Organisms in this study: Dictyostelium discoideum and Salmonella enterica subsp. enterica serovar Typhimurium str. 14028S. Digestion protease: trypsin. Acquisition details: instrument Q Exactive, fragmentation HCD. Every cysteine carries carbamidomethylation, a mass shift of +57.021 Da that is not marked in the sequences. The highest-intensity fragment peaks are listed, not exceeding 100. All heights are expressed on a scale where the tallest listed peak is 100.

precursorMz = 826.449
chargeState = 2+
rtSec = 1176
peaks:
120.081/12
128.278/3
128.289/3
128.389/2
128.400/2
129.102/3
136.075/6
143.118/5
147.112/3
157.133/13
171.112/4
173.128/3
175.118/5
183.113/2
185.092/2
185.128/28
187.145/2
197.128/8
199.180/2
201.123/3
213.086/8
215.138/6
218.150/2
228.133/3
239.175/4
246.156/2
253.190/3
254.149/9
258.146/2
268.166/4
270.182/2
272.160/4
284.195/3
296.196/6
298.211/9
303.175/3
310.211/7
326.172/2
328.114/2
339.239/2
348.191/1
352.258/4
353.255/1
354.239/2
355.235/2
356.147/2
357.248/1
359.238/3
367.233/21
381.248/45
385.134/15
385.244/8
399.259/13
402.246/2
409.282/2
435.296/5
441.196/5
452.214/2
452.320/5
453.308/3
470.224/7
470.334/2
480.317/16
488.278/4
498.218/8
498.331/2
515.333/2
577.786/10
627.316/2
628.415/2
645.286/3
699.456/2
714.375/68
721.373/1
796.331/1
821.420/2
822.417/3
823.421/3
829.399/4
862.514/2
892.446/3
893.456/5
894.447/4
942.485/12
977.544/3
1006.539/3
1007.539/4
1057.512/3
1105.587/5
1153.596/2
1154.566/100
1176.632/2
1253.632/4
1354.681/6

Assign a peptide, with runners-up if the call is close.
ALLTVPDLDPEEIAR
Certainty: 0.99

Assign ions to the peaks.
175.118 [y1]; 246.156 [y2]; 359.238 [y3]; 488.278 [y4]; 714.375 [y6]; 829.399 [y7]; 942.485 [y8]; 1057.512 [y9]; 1154.566 [y10]; 577.786 [y10 2+]; 1253.632 [y11]; 627.316 [y11 2+]; 1354.681 [y12]; 185.128 [b2]; 298.211 [b3]; 399.259 [b4]; 498.331 [b5]; 381.248 [b4-H2O]; 480.317 [b5-H2O]; 157.133 [a2]; 470.334 [a5]; 173.128 [int. TV-CO]; 183.113 [int. TV-H2O]; 185.092 [int. PD-CO]; 187.145 [int. LT-CO]; 197.128 [int. VP]; 201.123 [int. TV]; 213.086 [int. PD]; 215.138 [int. LT]; 326.172 [int. PDL]; 356.147 [int. PEE]; 441.196 [int. PDLD]

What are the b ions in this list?
b2, b3, b4 and b5.